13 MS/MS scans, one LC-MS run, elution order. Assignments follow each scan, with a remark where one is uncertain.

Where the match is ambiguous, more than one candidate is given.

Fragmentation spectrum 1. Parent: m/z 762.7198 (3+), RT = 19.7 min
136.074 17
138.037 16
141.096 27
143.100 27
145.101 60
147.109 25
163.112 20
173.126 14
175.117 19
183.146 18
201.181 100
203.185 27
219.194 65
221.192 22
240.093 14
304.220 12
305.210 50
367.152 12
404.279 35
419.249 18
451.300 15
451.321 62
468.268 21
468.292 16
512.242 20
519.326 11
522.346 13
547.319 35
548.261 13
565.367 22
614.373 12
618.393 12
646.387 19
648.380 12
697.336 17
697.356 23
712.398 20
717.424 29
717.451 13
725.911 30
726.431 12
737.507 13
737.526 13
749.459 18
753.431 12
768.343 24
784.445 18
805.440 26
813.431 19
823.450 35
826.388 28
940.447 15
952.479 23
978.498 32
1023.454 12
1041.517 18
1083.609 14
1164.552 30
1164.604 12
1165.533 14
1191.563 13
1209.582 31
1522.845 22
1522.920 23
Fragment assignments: y1 +K[iTRAQ8plex] (451.321) | y2 +N (565.367) | y3 +M[Oxidation] (712.398) | y4 +T (813.431) | b1 +[iTRAQ8plex]-Y (468.268) | b3 +ND (697.356) | b4 +E (826.388) | b5 +N (940.447) | b6-H2O (1023.454) | b8-H2O (1209.582) | imm. Y (136.074)
Best candidate: [iTRAQ8plex]-YNDENTVSFVTM[Oxidation]NK[iTRAQ8plex]
Certainty: 99%

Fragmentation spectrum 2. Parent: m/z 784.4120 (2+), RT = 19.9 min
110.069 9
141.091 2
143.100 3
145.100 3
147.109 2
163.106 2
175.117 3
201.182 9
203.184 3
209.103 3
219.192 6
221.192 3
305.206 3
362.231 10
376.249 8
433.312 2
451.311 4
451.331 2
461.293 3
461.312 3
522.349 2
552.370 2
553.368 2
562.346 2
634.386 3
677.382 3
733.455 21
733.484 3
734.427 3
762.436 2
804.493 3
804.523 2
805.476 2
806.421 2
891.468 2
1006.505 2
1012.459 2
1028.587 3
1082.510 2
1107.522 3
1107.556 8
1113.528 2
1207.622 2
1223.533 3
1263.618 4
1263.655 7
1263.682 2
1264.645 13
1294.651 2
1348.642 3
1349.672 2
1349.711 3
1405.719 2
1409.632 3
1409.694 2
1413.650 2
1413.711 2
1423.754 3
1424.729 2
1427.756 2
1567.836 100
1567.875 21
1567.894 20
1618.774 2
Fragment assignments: y1 +R (175.117) | y6 (677.382) | y7 +E (806.421) | y9 +AE (1006.505) | y10 +T (1107.556) | b1 +[iTRAQ8plex]-G (362.231) | b2 +V (461.312) | b3 +T (562.346) | b5 +AE (762.436) | b6 +E (891.468) | a2 (433.312)
Best candidate: [iTRAQ8plex]-GVTAEEVNAAFR
Certainty: 90%

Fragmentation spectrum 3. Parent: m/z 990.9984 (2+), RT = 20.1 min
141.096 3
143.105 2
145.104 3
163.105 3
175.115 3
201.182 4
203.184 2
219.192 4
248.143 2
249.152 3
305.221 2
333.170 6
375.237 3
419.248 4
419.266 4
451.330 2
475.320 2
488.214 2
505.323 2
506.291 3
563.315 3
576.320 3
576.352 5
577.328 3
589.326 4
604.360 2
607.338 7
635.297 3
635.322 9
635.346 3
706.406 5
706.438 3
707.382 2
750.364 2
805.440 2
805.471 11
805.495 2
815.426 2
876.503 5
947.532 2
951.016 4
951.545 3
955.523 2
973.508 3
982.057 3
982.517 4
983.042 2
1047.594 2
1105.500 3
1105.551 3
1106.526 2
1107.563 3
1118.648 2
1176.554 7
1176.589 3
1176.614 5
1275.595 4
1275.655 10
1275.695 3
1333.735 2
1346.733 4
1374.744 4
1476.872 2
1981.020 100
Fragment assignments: y3 +ISR (375.237) | y5 +ME (635.322) | y11 (1105.551) | y12 +A (1176.554) | y13 +V (1275.655) | b1 +[iTRAQ8plex]-N (419.248) | b2 +S (506.291) | b3 +T (607.338) | b4 +V (706.406) | b5 +V (805.471) | b6 +A (876.503) | b9 +GGG (1047.594) | b12 +AID (1346.733) | b3-H2O (589.326) | b8-NH3 (973.508) | parent-NH3 2+ (982.517)
Best candidate: [iTRAQ8plex]-NSTVVAGGGAIDMEISR
Certainty: 99%

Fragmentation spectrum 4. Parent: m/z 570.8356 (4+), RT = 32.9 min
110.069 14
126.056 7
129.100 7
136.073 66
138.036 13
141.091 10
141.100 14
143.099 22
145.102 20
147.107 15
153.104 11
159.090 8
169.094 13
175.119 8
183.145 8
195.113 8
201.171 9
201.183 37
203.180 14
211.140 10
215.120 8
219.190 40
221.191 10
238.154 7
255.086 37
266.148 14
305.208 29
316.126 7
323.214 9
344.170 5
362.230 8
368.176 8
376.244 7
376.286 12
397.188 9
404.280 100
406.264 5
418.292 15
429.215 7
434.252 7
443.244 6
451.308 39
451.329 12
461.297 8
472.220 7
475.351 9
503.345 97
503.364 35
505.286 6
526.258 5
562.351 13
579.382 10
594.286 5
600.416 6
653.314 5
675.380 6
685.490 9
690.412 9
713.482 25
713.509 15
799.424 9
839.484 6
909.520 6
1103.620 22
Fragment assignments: y2 +QK[iTRAQ8plex] (579.382) | y5 +AMQ (909.520) | y7 +PP (1103.620) | b1 +[iTRAQ8plex]-V (404.280) | b2 +V (503.345) | b4 +PL (713.482) | y2-NH3 (562.351) | y3-NH3 (690.412) | a1 (376.286) | a2 (475.351) | a4 (685.490) | internal PPA (266.148) | internal PPAM (397.188) | imm. Y (136.073)
Best candidate: [iTRAQ8plex]-VVPLYSTLPPAMQQK[iTRAQ8plex]
Certainty: 90%

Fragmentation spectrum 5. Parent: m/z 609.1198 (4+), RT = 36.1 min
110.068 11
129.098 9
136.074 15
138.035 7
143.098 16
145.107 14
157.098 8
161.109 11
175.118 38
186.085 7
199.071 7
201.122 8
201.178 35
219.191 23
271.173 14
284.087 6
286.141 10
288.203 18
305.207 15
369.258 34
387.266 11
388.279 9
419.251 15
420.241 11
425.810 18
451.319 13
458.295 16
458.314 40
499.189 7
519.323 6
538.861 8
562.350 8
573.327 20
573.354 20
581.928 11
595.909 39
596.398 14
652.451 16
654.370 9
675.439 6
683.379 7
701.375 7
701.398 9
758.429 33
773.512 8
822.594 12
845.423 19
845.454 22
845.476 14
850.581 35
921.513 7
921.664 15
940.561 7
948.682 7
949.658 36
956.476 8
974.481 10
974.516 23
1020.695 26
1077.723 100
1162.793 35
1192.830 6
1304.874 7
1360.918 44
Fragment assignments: y1 +R (175.118) | y2 +I (288.203) | y3 +V (387.266) | y4 +A (458.314) | y5 +D (573.327) | y6 +Q (701.398) | y7 +G (758.429) | y8 +S (845.454) | y9 +E (974.481) | b1 2+ +[iTRAQ8plex]-K[iTRAQ8plex] (369.258) | b2 +L (850.581) | b2 2+ (425.810) | b3 +V (949.658) | b4 +A (1020.695) | b5 +G (1077.723) | b6 2+ +L (595.909) | b7 2+ +L (652.451) | b8 +G (1360.918) | y2-NH3 (271.173) | y6-H2O (683.379) | y9-H2O (956.476) | a2 (822.594) | a3 (921.664) | internal GV (157.098) | internal GQ (186.085) | internal GVE (286.141)
Best candidate: [iTRAQ8plex]-K[iTRAQ8plex]LVAGLLGVESGQDAVIR
Certainty: 99%

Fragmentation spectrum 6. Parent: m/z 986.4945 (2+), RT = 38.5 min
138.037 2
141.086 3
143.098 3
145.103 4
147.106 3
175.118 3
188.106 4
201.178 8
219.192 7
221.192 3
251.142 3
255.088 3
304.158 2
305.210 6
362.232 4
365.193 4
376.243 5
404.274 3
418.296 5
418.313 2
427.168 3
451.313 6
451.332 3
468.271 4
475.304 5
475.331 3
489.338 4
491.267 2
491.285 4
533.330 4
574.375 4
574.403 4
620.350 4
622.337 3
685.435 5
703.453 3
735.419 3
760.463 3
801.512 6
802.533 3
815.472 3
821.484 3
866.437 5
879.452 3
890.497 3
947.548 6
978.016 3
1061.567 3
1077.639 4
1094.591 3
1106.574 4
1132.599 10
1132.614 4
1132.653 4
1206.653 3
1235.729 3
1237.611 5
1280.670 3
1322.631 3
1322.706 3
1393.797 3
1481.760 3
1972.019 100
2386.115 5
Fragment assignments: y1 +R (175.118) | y5 (491.267) | y9 (879.452) | y11 +LN (1106.574) | y12 +M (1237.611) | b1 +[iTRAQ8plex]-G (362.232) | b2 +E (491.285) | b4 +ML (735.419) | b5 +M (866.437) | b8 +LNI (1206.653) | b11 +GSM (1481.760) | parent (1972.019)
Best candidate: [iTRAQ8plex]-GEMLMLNIGSMSTGAR
Certainty: 90%

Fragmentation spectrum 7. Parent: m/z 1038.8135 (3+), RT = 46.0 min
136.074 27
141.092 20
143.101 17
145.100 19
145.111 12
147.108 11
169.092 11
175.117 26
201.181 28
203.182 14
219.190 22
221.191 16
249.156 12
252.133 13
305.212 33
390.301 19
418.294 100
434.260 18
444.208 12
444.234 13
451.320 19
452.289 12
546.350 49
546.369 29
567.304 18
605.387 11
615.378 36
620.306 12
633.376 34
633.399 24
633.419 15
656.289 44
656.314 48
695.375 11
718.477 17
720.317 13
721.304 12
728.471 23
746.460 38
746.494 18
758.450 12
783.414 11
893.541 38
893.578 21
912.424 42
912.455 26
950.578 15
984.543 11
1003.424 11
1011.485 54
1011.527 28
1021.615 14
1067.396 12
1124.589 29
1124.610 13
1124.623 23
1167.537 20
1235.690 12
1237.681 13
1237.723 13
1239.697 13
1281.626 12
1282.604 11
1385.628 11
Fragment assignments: y1 +R (175.117) | y9 (1067.396) | b1 +[iTRAQ8plex]-E (434.260) | b5 (912.424) | b6 +V (1011.485) | b7 +I (1124.589) | b8 +L (1237.681) | y13-CH4SO (1385.628) | imm. Y (136.074) | cleaved tag (305.212)
Best candidate: [iTRAQ8plex]-EEGYEVILINSNPATIM[Oxidation]TDPDMADR
Certainty: 50%
Alternative assignments: [iTRAQ8plex]-EEGYEVILINSNPATIMTDPDM[Oxidation]ADR, 35%
These differ only in where the modification sits.

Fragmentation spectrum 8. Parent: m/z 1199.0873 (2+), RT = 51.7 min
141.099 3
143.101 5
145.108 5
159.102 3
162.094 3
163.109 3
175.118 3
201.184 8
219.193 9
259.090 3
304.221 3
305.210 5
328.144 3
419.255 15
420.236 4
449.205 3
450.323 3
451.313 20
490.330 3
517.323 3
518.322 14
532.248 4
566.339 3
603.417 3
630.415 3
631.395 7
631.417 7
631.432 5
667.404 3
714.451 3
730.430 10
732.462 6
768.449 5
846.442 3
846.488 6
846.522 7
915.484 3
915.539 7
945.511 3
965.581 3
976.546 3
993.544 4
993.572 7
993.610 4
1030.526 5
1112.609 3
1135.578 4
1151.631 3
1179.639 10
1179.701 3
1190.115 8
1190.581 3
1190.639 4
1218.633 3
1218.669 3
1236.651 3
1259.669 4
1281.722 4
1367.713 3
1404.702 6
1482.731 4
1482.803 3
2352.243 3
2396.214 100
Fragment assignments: y1 +K[iTRAQ8plex] (451.313) | y2 +D (566.339) | y3 +T (667.404) | y4 +T (768.449) | y6 +DF (1030.526) | y9 +WGM (1404.702) | b1 +[iTRAQ8plex]-N (419.255) | b2 +V (518.322) | b3 +L (631.417) | b4 +T (732.462) | b5 +N (846.488) | b6 +F (993.572) | b7 +W (1179.639) | b8 +G (1236.651) | b9 +M (1367.713) | b10 +D (1482.731) | b4-H2O (714.451) | b6-NH3 (976.546) | b8-H2O (1218.669) | a2 (490.330) | a3 (603.417) | parent-H2O 2+ (1190.115) | cleaved tag (305.210)
Best candidate: [iTRAQ8plex]-NVLTNFWGMDFTTDK[iTRAQ8plex]
Certainty: 99%

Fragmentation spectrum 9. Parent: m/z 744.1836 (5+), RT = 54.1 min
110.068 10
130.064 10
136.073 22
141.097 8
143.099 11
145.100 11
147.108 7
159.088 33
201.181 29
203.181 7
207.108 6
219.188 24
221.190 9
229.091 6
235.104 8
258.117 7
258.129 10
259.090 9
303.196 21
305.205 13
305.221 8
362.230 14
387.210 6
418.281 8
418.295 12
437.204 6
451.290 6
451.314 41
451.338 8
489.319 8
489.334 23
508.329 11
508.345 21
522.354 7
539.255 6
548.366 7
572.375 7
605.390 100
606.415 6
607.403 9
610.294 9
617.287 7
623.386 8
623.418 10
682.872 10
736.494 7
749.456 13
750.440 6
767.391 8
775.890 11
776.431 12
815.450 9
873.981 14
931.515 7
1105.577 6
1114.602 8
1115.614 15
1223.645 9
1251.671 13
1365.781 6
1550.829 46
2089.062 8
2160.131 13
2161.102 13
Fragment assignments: y1 +K[iTRAQ8plex] (451.314) | y2 +G (508.345) | y3 +P (605.390) | y3 2+ (303.196) | b1 +[iTRAQ8plex]-G (362.230) | b3 +PL (572.375) | b5 +EN (815.450) | b8 +LAD (1114.602) | b9 +H (1251.671) | b10 2+ +L (682.872) | b12 +AD (1550.829) | b14 2+ +PV (873.981) | b17 +NNN (2089.062) | b18 +A (2160.131) | b12-NH3 2+ (767.391) | internal NN (229.091) | internal PVNNN (539.255) | internal PVNNNA (610.294) | imm. Y (136.073)
Best candidate: [iTRAQ8plex]-GPLENLADHLADPVNNNAWAYATNFVPGK[iTRAQ8plex]
Certainty: 90%

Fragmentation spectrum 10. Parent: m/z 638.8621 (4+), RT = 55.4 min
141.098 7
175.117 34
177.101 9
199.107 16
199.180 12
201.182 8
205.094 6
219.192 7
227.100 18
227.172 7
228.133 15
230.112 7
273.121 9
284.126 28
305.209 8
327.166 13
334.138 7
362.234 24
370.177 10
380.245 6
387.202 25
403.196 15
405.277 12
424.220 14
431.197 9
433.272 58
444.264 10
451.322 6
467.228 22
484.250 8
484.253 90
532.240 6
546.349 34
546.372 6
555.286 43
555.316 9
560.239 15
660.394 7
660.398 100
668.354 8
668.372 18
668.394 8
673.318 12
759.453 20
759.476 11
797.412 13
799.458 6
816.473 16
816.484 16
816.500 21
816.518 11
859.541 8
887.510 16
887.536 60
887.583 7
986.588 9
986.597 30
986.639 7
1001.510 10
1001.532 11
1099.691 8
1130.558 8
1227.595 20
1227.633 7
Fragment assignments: y1 +R (175.117) | y3 +PD (387.202) | y4 +P (484.253) | y5 +A (555.286) | y6 +L (668.372) | y7 +E (797.412) | y9 +GF (1001.510) | y10 +E (1130.558) | y11 +P (1227.595) | b1 +[iTRAQ8plex]-G (362.234) | b2 +A (433.272) | b3 +L (546.349) | b4 +N (660.398) | b5 +V (759.476) | b6 +G (816.484) | b7 +A (887.536) | b8 +V (986.597) | b9 +L (1099.691) | y2-NH3 (273.121) | y3-NH3 (370.177) | y4-NH3 (467.228) | b6-NH3 (799.458) | a2 (405.277) | internal LN (228.133) | internal PEG (284.126) | internal EGF (334.138) | internal PEGFE (560.239) | internal PEGFEL (673.318)
Best candidate: [iTRAQ8plex]-GALNVGAVLILPEGFELAPPDR
Certainty: 99%

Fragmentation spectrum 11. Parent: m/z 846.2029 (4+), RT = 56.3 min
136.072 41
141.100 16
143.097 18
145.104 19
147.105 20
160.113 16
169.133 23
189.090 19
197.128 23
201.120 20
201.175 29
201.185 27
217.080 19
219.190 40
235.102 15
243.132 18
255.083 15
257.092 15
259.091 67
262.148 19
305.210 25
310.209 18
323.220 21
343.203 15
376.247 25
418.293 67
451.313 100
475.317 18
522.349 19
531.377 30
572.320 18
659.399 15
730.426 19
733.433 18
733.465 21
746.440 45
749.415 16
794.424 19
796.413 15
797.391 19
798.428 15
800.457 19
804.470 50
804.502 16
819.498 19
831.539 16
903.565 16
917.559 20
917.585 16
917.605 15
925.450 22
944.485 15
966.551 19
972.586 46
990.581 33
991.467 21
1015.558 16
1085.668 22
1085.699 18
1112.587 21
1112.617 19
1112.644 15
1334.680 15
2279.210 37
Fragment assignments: y1 +K[iTRAQ8plex] (451.313) | y2 +A (522.349) | y20 (2279.210) | b1 +[iTRAQ8plex]-L (418.293) | b2 +I (531.377) | b4 +SD (733.433) | b5 +A (804.470) | b7 +VS (990.581) | y6-H2O (966.551) | internal IPV (310.209) | cleaved tag (305.210)
Best candidate: [iTRAQ8plex]-LISDAVSIPVIASSGAGAAEHFSEVFAK[iTRAQ8plex]
Certainty: 90%

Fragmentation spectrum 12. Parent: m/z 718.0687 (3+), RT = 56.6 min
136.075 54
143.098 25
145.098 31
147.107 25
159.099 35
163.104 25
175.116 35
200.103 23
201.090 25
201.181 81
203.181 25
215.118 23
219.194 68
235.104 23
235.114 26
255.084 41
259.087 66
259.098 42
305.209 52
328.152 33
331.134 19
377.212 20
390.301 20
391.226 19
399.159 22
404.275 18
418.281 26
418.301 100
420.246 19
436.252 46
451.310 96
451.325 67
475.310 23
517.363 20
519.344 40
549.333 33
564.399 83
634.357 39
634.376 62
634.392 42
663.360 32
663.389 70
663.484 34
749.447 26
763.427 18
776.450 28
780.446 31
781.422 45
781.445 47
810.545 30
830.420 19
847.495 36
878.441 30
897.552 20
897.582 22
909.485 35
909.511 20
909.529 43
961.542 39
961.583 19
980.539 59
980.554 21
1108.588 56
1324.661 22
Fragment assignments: y1 +R (175.116) | b1 +[iTRAQ8plex]-M (436.252) | b2 +L (549.333) | b3 +N (663.389) | b4 +L (776.450) | b5 +A (847.495) | b6 +N (961.542) | imm. Y (136.075) | cleaved tag (305.209)
Best candidate: [iTRAQ8plex]-MLNLANLAEEVQIAYR
Certainty: 90%

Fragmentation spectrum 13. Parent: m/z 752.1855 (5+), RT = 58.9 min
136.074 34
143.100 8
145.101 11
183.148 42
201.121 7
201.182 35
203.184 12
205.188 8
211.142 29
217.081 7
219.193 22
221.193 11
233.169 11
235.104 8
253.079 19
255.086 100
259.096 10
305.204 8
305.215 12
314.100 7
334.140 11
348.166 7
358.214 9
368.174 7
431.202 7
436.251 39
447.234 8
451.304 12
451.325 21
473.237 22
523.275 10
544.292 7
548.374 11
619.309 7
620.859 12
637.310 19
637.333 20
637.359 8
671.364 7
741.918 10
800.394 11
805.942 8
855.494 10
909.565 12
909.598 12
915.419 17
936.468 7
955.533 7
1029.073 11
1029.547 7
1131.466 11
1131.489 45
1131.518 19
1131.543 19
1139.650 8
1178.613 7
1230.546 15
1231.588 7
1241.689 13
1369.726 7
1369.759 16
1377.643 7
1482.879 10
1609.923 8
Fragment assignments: y1 +K[iTRAQ8plex] (451.325) | y5 (855.494) | y8 +GAR (1139.650) | y9 2+ +T (620.859) | y10 +E (1369.726) | y11 2+ +L (741.918) | y12 2+ +Q (805.942) | y15 2+ +DAI (955.533) | y15 3+ (637.359) | b1 +[iTRAQ8plex]-M (436.251) | b2 +S (523.275) | b3 +N (637.333) | b4 +Y (800.394) | b5 +D (915.419) | b7 +TD (1131.489) | b8 +V (1230.546) | b9 +F (1377.643) | b3-H2O (619.309) | internal FDA (334.140) | internal FLP (358.214) | imm. Y (136.074) | cleaved tag (305.215)
Best candidate: [iTRAQ8plex]-MSNYDTDVFLPIFDAIQLETGARPYSGK[iTRAQ8plex]
Certainty: 99%

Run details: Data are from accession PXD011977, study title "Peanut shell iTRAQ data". Sample species: Arachis hypogaea. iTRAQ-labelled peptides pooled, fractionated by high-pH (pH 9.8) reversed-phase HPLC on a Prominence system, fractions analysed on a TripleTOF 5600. Proteolysis: trypsin. Source instrument: TripleTOF 5600.